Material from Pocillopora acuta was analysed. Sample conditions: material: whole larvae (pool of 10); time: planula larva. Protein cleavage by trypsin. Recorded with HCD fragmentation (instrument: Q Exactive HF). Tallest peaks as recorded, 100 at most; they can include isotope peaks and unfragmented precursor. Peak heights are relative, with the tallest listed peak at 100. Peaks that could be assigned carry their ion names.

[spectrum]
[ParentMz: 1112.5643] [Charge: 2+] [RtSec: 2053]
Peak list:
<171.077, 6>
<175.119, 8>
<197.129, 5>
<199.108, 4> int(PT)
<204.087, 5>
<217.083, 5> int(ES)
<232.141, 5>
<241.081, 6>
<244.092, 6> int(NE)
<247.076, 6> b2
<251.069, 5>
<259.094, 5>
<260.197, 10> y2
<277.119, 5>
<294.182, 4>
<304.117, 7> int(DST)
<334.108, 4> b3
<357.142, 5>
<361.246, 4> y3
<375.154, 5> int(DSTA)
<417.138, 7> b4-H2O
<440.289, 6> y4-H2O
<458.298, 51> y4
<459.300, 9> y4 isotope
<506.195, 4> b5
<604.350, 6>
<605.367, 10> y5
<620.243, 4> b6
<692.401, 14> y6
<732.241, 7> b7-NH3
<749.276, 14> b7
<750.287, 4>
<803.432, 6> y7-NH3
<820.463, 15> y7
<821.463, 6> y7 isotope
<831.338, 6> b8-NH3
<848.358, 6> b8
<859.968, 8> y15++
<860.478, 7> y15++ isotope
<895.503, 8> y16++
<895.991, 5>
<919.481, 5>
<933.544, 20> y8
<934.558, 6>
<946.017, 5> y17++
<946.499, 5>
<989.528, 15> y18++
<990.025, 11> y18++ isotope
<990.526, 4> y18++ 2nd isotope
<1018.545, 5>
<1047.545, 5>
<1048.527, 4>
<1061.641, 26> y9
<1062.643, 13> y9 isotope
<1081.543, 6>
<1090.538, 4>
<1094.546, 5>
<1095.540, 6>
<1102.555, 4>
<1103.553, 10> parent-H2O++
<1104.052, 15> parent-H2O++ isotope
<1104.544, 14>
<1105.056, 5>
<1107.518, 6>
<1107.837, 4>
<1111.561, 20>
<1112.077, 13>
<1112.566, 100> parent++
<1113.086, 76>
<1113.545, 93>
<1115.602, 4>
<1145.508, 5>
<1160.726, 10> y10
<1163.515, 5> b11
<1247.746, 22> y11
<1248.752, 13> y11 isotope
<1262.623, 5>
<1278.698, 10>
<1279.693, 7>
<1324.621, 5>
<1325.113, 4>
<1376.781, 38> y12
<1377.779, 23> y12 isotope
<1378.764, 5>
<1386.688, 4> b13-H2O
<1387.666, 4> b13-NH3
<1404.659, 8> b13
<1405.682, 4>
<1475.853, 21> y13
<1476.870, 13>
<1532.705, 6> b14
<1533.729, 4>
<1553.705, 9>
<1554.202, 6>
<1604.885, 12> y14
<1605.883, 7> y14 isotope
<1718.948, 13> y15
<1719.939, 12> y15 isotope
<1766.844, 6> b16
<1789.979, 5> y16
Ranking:
* MDSTANEVESVKIQSFPTLK: very high
PTMs: none | Chemical formula: C96H158N24O34S | Calculated mass: 2223.1093 Da | Precursor error: +2.1 ppm | Share of listed intensity explained: 60% | Cleavages seen: 17 of 19 | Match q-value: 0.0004 | Neutral mass: 2223.114 Da | Order not shown by the fragments: M1-D2, L19-K20